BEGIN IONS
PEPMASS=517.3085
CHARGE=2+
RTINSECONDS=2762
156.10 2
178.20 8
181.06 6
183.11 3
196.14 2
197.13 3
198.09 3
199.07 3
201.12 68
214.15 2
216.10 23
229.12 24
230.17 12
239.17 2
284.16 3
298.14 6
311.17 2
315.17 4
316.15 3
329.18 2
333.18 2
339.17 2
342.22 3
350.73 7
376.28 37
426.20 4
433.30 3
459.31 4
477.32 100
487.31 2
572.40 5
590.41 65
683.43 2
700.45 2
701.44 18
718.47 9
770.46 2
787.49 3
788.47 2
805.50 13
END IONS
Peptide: DLSQLTK(+229.16) - 99%
Mods: a TMT 6/10/11-plex tag on K7
Formula: C42[13C]4H81N10[15N]O15
Calculated mass: 1032.6018 Da
Precursor error: +0.6 ppm
Explained intensity: 89%
Bond coverage: 5 of 6
Neutral mass: 1032.602 Da
Order not fixed by the main ion series: D1-L2
Labelled peaks:
198.09,int(SQ-H2O)
201.12,a2+
216.10,int(SQ)
229.12,b2+
230.17,tag ion
298.14,b3-H2O+
311.17,int(LSQ-H2O)
316.15,b3+
329.18,int(LSQ)
350.73,y4-H2O++
376.28,y1+
426.20,b4-H2O+
459.31,y2-H2O+
477.32,y2+
572.40,y3-H2O+
590.41,y3+
700.45,y4-H2O+
701.44,y4-NH3+
718.47,y4+
787.49,y5-H2O+
788.47,y5-NH3+
805.50,y5+

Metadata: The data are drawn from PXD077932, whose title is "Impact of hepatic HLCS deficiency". Sample source (organism): Mus musculus. Sample details: run type: fraction series; material: liver; genotype: Hlcs floxed; time: 24 h fasted; tmt mix: eGFP-injected control and iCre-injected Hlcs liver knockout; fraction: 18. Proteolysis: trypsin. Mass spectrometer Orbitrap Fusion Lumos, fragmentation HCD.